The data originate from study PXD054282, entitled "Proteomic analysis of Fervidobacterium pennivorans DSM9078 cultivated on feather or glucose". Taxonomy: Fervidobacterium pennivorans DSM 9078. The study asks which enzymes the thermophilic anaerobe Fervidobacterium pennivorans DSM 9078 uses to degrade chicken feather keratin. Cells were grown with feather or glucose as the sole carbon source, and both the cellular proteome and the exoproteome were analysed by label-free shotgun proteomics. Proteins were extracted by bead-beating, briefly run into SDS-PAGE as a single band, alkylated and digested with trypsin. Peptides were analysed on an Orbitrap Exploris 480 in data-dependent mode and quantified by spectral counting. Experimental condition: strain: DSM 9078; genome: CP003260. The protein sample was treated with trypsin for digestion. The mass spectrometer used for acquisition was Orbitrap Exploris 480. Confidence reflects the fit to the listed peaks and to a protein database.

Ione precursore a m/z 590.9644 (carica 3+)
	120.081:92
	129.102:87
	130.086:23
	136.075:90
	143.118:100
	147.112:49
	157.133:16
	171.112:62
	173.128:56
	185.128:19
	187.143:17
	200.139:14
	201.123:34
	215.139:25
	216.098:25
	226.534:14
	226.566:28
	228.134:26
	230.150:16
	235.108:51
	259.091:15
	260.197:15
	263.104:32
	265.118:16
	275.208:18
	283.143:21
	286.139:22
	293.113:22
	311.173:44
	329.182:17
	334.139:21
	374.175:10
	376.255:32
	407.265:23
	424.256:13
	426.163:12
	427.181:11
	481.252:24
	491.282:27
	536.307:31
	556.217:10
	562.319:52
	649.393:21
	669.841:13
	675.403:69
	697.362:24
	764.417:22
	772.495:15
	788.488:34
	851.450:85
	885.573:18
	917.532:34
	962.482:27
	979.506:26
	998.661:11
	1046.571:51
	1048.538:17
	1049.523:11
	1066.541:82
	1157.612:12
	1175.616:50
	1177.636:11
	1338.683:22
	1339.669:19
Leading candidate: VADFYEEEILADTKK
Match probability: 99%
Could also be: none
Modified residues: none
Chemical formula: C80H123N17O28
Theoretical neutral mass: 1769.8723 Da
From protein: Type II secretory pathway, component PulF (Ferpe_1670, H9UDY5)
Annotation: 143.12 (a2), 120.08 (immonium F), 136.08 (immonium Y), 129.10 (y1-H2O), 675.40 (y6), 171.11 (b2), 562.32 (y5), 235.11 (int(DF-CO)), 1046.57 (y9), 1175.62 (y10), 147.11 (y1), 788.49 (y7), 917.53 (y8), 376.26 (y3), 263.10 (int(DF)), 491.28 (y4), 130.09 (y1-NH3), 293.11 (int(YE)), 286.14 (b3), 1338.68 (y11), 334.14 (int(ADF)), 185.13 (int(LA)), 275.21 (y2), 230.15 (int(TK)), 265.12 (int(YE-CO)), 157.13 (int(LA-CO)), 259.09 (int(EE)), 669.84 (y11++), 1157.61 (y10-H2O), 426.16 (int(DFY))
Apparently also in the isolation window: ISQSDIEFLK [z=2] - 201.12 (b2), 260.20 (y2), 329.18 (b3), 407.27 (y3), 536.31 (y4), 649.39 (y5), 764.42 (y6), 851.45 (y7), 979.51 (y8), 1066.54 (y9)